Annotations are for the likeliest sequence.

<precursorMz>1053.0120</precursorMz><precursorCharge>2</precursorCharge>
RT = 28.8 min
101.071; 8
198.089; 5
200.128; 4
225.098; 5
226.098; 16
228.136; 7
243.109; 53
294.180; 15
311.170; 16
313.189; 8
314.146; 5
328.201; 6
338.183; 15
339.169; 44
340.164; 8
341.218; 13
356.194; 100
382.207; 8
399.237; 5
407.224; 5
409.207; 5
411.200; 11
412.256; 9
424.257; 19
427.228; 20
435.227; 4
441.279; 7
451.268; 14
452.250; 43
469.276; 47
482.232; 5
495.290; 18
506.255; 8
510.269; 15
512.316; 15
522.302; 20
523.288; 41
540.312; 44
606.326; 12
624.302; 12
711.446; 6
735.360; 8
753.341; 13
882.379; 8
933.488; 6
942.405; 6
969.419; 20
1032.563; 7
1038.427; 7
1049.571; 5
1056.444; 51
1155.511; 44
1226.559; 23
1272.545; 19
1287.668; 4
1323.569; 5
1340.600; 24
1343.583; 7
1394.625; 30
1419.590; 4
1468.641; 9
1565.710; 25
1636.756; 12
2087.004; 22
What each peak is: 294.18 (y2 +FK), 409.21 (y3 +D), 624.30 (y5 +TN), 753.34 (y6 +E), 882.38 (y7 +E), 969.42 (y8 +S), 1056.44 (y9 +S), 1155.51 (y10 +V), 1226.56 (y11 +A), 1340.60 (y12 +N), 1468.64 (y13 +Q), 1565.71 (y14 +P), 1636.76 (y15 +A), 243.11 (b2 +QN), 356.19 (b3 +L), 469.28 (b4 +L), 540.31 (b5 +A), 1049.57 (b10), 1038.43 (y9-H2O), 1323.57 (y12-NH3), 225.10 (b2-H2O), 338.18 (b3-H2O), 339.17 (b3-NH3), 451.27 (b4-H2O), 452.25 (b4-NH3), 522.30 (b5-H2O), 523.29 (b5-NH3), 933.49 (b9-NH3), 1032.56 (b10-NH3), 101.07 (a1), 328.20 (a3), 441.28 (a4), 512.32 (a5), 228.14 (int(NL)), 314.15 (int(QNA)), 340.16 (int(PQN)), 341.22 (int(NLL)), 411.20 (int(APQN)), 412.26 (int(NLLA)), 510.27 (int(PQNAV))
Candidates, best first:
1. QNLLAPQNAVSSEETNDFK (prob. 0.99)
Modified residues: none
Chemical formula: C89H141N25O34
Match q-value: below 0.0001
Protein's organism: Homo sapiens
Measured neutral mass: 2104.009 Da

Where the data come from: Organisms in this study: Homo sapiens and Trypanosoma cruzi cruzi. The digestion used trypsin. Instrument = TripleTOF 6600.